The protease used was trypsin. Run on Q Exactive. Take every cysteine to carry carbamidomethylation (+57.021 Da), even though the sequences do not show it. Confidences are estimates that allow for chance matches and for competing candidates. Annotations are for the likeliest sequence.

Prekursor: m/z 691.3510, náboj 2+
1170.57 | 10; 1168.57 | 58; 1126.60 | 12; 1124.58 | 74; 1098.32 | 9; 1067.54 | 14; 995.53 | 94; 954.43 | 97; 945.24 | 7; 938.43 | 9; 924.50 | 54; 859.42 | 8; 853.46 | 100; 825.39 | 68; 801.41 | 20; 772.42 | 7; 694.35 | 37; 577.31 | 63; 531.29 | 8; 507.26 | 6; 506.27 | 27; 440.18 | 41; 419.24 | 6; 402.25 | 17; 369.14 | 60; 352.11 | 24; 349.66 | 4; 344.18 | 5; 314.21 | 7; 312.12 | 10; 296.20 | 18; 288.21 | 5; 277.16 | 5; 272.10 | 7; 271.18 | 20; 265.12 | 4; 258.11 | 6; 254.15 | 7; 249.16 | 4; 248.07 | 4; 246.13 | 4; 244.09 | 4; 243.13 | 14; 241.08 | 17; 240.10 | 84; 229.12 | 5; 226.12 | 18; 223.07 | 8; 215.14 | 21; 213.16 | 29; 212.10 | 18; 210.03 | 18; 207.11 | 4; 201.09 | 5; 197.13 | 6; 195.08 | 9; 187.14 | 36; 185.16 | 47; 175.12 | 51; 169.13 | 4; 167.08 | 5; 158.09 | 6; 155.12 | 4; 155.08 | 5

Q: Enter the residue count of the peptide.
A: Peptide length = 12 residues.

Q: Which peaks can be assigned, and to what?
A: 175.12 y1 +R; 288.21 y2 +L; 419.24 y3 +M; 506.27 y4 +S; 577.31 y5 +A; 853.46 y7 +YL; 924.50 y8 +A; 995.53 y9 +A; 1124.58 y10 +E; 258.11 b2 +EQ; 158.09 y1-NH3; 271.18 y2-NH3; 240.10 b2-H2O; 241.08 b2-NH3; 369.14 b3-H2O; 440.18 b4-H2O; 201.09 internal EA

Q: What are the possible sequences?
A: EQEAAYLASMLR
Probability: 90%